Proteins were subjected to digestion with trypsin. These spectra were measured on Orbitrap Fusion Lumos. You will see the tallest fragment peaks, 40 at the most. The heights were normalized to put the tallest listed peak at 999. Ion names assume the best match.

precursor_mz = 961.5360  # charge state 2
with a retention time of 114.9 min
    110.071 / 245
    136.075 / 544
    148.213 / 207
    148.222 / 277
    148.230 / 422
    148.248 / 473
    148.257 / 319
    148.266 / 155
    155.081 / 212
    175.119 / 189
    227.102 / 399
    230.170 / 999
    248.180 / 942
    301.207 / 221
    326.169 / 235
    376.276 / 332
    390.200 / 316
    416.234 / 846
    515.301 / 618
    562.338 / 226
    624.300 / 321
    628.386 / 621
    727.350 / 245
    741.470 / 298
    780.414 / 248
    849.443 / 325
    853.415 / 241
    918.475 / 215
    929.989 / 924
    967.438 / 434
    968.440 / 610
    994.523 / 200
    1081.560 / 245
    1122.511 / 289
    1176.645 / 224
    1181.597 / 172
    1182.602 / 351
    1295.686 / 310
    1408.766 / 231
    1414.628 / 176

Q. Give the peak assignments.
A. cleaved tag 230.170 | b(1) 301.207 | y(1) 376.276 | b(2) 416.234 | b(3) 515.301 | y(3) 562.338 | b(4) 628.386 | b(5) 741.470 | y(5) 780.414 | y(10) 1181.597

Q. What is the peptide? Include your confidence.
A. [+229.1629]-ADVIITSGGVSMGEK[+229.1629] (prob. 99%)

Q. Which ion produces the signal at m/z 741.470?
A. m/z 741.470 = b(5); the first 5 residues (ADVII), charge 1+.

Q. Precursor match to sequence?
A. Calculation gives m/z 961.5371, hence an error of -1.1 ppm.

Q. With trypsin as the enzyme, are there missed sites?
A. Missed sites: 0.

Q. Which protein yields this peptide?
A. MoaB/Mog domain-containing protein (GPHN, A0ABI8A6I7), residues 657 to 671.